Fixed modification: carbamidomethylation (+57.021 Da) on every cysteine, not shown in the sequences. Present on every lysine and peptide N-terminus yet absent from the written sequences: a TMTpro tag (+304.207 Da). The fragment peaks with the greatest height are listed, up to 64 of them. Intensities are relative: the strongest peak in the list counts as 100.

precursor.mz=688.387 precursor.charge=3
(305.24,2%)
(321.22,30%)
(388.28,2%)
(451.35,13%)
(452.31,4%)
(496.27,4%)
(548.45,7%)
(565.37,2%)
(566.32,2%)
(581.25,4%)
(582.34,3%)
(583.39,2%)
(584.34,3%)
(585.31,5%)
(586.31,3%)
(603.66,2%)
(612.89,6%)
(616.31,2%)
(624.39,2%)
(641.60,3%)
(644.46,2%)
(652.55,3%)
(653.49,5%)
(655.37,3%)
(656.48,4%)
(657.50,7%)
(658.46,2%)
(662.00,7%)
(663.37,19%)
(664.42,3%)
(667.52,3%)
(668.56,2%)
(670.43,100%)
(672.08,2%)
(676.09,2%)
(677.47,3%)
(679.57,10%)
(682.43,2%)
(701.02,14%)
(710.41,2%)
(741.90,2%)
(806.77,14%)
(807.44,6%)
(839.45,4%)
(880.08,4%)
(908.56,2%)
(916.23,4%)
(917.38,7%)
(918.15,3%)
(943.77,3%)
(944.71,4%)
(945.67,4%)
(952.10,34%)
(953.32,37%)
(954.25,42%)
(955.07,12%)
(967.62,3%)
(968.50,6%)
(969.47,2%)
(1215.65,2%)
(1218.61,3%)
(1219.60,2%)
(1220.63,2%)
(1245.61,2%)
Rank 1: FEEEEKPDK
How sure: 99%
Formula: C74[13C]21H150N14[15N]6O29
Calculated monoisotopic mass: 2062.1404 Da
Cleavages seen: 7 of 8
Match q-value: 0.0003
Protein: Protein PRRC2B (PRRC2B, Q5JSZ5)
Protein positions: 1020-1028
Taxon: Homo sapiens
Order not shown by the fragments: F1-E2
Identified fragments: 663.37 y3, 806.77 y8 2+ or b8 2+, 701.02 b6 2+, 451.35 y1, 968.50 b5, 612.89 y5 2+, 839.45 b4, 581.25 b2, 677.47 y6 2+, 664.42 y3 isotope, 710.41 b3, 969.47 b5 isotope, 741.90 y7 2+, 566.32 y2

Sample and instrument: The sample was sourced from Homo sapiens. The sample: strain: HEK293; material: streptavidin pulldown of cell lysate; extract: biotinylated proteins (BASU proximity labelling, streptavidin enrichment); mixed conditions: ZIKV sfRNA-BoxB or control RNA motif, Zika virus or mock infection. The peptides result from digestion with trypsin. Instrument and fragmentation method: Q Exactive HF, CID. Fragments were measured at unit resolution, so match them within 0.5 m/z.